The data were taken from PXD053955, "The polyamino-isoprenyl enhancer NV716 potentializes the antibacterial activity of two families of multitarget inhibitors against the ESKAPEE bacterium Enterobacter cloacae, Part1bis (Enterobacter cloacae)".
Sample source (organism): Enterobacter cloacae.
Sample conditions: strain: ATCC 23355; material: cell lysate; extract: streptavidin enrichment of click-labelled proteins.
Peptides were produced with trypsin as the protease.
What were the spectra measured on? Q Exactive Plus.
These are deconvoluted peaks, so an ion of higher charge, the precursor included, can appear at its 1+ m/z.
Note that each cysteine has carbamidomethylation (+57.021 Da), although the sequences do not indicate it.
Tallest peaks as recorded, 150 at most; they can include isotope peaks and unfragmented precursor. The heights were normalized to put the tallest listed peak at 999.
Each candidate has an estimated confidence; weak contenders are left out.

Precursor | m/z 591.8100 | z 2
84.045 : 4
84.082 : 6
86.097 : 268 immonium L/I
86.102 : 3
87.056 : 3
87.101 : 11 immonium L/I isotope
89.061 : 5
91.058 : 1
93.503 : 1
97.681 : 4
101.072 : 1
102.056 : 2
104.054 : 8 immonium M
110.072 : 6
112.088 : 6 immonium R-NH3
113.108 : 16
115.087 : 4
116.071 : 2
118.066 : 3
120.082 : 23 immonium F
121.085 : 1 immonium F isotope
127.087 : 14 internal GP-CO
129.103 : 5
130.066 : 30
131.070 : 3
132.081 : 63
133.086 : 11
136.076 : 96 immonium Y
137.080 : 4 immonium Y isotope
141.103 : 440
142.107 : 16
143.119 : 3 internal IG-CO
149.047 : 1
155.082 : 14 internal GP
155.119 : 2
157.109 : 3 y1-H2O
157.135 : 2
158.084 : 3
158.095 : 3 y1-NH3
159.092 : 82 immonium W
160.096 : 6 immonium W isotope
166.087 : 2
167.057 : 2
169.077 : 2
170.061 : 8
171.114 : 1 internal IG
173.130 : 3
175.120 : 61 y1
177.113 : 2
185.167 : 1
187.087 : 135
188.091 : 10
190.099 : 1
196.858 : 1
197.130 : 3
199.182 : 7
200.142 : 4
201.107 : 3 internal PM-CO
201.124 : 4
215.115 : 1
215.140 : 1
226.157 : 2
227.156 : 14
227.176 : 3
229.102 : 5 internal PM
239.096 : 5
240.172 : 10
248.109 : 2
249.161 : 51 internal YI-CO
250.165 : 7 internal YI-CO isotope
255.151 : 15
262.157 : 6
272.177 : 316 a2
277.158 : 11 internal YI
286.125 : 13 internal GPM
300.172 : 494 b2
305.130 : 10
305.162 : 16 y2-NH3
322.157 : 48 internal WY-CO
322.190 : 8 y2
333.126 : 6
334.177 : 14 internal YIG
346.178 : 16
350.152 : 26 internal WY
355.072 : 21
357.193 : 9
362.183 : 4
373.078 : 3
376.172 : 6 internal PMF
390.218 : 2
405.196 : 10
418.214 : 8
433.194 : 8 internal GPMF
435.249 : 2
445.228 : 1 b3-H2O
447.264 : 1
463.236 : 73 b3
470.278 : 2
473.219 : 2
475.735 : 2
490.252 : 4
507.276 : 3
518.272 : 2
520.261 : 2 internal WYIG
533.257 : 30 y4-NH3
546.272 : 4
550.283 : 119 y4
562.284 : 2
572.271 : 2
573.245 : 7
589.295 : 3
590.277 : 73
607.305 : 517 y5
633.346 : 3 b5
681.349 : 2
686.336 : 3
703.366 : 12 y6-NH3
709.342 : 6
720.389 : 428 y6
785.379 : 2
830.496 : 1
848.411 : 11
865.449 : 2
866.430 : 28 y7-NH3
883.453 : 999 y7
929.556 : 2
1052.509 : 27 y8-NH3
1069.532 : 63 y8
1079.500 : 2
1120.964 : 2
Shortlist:
- LWYIGPMFR: near certain
Theoretical neutral mass: 1181.6056 Da | Error: -0.1 ppm | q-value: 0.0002 | Protein's organism: Enterobacter cloacae | Residues the ladder does not order: P6-M7